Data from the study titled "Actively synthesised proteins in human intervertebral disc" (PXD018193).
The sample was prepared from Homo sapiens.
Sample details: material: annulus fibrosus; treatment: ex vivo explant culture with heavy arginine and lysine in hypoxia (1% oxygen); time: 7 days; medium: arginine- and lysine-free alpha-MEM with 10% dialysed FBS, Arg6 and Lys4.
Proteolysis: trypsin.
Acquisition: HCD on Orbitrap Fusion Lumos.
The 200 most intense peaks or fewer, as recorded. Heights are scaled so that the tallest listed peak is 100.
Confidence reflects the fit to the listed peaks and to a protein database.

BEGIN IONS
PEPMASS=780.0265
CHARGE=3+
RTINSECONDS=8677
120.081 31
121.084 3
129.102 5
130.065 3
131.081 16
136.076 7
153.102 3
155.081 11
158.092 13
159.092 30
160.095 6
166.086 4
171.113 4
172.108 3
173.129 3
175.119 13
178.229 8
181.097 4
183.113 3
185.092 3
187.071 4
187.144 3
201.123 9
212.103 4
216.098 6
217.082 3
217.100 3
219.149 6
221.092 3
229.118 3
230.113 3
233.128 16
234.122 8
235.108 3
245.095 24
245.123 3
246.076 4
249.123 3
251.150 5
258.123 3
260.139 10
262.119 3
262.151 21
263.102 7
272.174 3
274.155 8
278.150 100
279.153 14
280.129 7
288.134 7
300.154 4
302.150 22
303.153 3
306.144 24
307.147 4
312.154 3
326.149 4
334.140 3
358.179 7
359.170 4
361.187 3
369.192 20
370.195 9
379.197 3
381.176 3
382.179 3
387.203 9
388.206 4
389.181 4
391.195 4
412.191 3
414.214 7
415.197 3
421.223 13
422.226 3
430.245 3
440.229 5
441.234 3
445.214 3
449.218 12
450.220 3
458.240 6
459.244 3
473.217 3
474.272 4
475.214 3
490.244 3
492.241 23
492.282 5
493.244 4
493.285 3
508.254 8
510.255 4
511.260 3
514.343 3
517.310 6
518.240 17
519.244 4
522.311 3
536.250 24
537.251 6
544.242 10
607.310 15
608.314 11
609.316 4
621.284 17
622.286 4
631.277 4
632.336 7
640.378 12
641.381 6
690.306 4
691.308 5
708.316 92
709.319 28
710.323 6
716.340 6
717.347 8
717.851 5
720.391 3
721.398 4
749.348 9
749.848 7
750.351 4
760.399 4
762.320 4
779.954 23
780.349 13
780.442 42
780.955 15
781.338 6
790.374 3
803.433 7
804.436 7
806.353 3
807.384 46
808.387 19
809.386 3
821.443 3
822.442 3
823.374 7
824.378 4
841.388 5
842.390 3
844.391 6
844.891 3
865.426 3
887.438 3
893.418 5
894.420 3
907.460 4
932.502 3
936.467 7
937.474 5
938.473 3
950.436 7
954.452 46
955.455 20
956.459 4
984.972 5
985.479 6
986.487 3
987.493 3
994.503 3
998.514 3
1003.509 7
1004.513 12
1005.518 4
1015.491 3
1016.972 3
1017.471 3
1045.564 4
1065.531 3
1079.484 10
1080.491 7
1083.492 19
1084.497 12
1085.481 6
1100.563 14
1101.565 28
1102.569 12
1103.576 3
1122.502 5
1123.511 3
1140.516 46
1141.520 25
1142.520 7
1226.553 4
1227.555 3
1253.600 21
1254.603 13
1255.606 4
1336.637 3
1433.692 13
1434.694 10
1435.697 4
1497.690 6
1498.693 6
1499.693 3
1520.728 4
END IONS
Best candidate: (+57.02)-TFPGFFSPM(+15.99)LGEFVSETESR
P(correct): 0.40
Lower-ranked matches: (+57.02)-TFPGFFSP(+15.99)MLGEFVSETESR (0.30)
Localization is not certain.
Measured neutral mass: 2337.058 Da
Fragment matches under the best match:
- F immonium, 120.081
- F immonium iso1, 121.084
- a_1, 131.081
- int(PG), 155.081
- y_1-NH3, 158.092
- int(LG), 171.113
- y_1, 175.119
- int(SP), 185.092
- int(GE), 187.071
- int(SE), 217.082
- int(PM(+15.99)-CO), 217.100
- int(FS), 235.108
- int(PM(+15.99)), 245.095
- y_2-NH3, 245.123
- y_2, 262.151
- a_2, 278.150
- a_2 iso1, 279.153
- b_2-H2O, 288.134
- int(LGE), 300.154
- int(FPG), 302.150
- int(FPG) iso1, 303.153
- b_2, 306.144
- b_2 iso1, 307.147
- int(GEF), 334.140
- int(PM(+15.99)L), 358.179
- int(FFS), 382.179
- y_3, 391.195
- int(SPM(+15.99)L), 445.214
- int(FPGF), 449.218
- int(FPGF) iso1, 450.220
- y_4-NH3, 475.214
- y_4, 492.241
- y_4 iso1, 493.244
- int(PGFFS), 536.250
- int(PGFFS) iso1, 537.251
- int(PM(+15.99)LGE), 544.242
- y_5, 621.284
- y_5 iso1, 622.286
- y_6-H2O, 690.306
- int(PM(+15.99)LGEF), 691.308
- y_6, 708.316
- y_6 iso1, 709.319
- y_6 iso2, 710.323
- y_13-CH4SO++, 717.347
- y_13-CH4SO++ iso1, 717.851
- y_13++, 749.348
- y_13++ iso1, 749.848
- y_13++ iso2, 750.351
- y_7, 807.384
- y_7 iso1, 808.387
- y_7 iso2, 809.386
- b_7-H2O, 823.374
- b_7-H2O iso1, 824.378
- b_7, 841.388
- b_7 iso1, 842.390
- y_8, 954.452
- y_8 iso1, 955.455
- y_8 iso2, 956.459
- y_18-CH4SO++, 984.972
- y_18-CH4SO++ iso1, 985.479
- y_18++, 1016.972
- y_18++ iso1, 1017.471
- y_9, 1083.492
- y_9 iso1, 1084.497
- b_9, 1085.481
- y_10-H2O, 1122.502
- y_10-H2O iso1, 1123.511
- y_10, 1140.516
- y_10 iso1, 1141.520
- y_10 iso2, 1142.520
- y_11, 1253.600
- y_11 iso1, 1254.603
- y_11 iso2, 1255.606
- y_12-CH4SO, 1336.637
- y_13-CH4SO, 1433.692
- y_13-CH4SO iso1, 1434.694
- y_13-CH4SO iso2, 1435.697
- y_13, 1497.690
- y_13 iso1, 1498.693
- y_13 iso2, 1499.693
- y_14-CH4SO, 1520.728